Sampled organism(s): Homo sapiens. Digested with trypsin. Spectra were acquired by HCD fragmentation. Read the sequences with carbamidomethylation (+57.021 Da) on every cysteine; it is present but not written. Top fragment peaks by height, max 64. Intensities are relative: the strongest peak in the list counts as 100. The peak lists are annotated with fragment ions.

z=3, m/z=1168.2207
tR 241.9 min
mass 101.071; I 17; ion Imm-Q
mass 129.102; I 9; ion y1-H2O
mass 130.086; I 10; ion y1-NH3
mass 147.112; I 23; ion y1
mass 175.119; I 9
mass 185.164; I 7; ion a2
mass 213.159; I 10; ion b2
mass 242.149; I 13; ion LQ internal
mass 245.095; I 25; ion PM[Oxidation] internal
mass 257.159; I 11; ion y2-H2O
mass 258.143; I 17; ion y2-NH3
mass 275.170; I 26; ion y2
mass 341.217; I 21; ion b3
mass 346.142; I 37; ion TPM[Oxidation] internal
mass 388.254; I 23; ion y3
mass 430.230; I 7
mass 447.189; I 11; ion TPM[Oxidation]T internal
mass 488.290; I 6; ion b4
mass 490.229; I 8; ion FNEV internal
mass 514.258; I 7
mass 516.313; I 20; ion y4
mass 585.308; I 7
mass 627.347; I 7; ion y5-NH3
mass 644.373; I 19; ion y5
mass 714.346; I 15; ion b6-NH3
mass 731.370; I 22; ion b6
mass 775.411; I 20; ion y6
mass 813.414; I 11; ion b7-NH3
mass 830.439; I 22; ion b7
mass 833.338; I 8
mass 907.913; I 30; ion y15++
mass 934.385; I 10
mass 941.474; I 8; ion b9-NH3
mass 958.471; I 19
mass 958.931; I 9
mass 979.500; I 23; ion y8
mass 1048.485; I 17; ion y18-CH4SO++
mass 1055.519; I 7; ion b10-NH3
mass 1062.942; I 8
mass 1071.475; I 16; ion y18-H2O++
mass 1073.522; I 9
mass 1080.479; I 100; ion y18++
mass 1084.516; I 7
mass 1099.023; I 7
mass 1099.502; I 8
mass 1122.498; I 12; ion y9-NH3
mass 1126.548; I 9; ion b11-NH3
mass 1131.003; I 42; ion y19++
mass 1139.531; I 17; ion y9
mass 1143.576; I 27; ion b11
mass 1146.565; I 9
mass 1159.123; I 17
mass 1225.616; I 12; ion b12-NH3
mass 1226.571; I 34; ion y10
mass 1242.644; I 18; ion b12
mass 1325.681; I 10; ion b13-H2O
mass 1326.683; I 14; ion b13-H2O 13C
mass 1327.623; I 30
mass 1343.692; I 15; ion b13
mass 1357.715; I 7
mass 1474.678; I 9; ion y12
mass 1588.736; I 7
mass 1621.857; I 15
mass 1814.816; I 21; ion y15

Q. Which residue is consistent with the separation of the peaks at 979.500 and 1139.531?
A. The separation is 160.031, consistent with cysteine (C) with carbamidomethylation at residue mass 160.031.

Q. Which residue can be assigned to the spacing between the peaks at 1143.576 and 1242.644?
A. A difference of 99.068 is observed; it matches valine (V), residue mass 99.068.

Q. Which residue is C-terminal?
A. K, that is, lysine.

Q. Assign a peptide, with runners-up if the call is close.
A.
#1 VLQFNEVGANAVTPM[Oxidation]TPENFTSCGFMQQIQK (confidence 0.99)

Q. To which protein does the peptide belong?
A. Plasminogen activator inhibitor 2 (SERPINB2, P05120), residues 57 to 87.